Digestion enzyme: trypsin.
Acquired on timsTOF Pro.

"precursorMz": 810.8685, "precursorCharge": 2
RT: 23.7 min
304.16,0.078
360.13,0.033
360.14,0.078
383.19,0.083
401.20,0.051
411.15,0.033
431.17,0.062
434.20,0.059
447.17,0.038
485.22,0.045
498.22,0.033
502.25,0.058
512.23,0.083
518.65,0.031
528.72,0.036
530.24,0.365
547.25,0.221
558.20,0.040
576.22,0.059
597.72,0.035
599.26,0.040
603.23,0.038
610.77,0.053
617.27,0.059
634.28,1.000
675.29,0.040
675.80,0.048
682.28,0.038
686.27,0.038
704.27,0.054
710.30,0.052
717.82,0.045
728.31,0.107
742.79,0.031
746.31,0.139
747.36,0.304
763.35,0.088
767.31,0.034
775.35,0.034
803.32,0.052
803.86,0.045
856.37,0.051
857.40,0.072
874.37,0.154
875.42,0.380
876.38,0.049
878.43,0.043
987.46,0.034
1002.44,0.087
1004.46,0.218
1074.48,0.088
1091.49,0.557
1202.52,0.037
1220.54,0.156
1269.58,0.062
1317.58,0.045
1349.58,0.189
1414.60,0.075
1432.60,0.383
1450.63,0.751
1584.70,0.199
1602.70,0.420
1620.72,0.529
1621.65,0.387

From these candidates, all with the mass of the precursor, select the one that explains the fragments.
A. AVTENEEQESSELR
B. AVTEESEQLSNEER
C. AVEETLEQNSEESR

B, sequence AVTEESEQLSNEER. Ion types: b and y; matched: 7 for A, 21 for B and 4 for C.

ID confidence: 99%
Peak labels: 634.28 = y5; 1450.63 = y12; 1091.49 = y9; 1620.72 = precursor; 1432.60 = y12-18; 875.42 = y7; 530.24 = b5; 747.36 = y6; 547.25 = y4; 1004.46 = y8; 1349.58 = y11; 1220.54 = y10; 874.37 = b8; 746.31 = b7; 728.31 = b7-18; 1074.48 = b10; 383.19 = b4-18; 512.23 = b5-18; 304.16 = y2; 360.14 = internal TEE; 857.40 = y7-18; 617.27 = b6; 502.25 = a5; 610.77 = y10^2+; 401.20 = b4; 856.37 = b8-18; 1317.58 = b12; 599.26 = b6-18; 675.29 = y11^2+; 1202.52 = y10-18; 775.35 = y13^2+; 987.46 = b9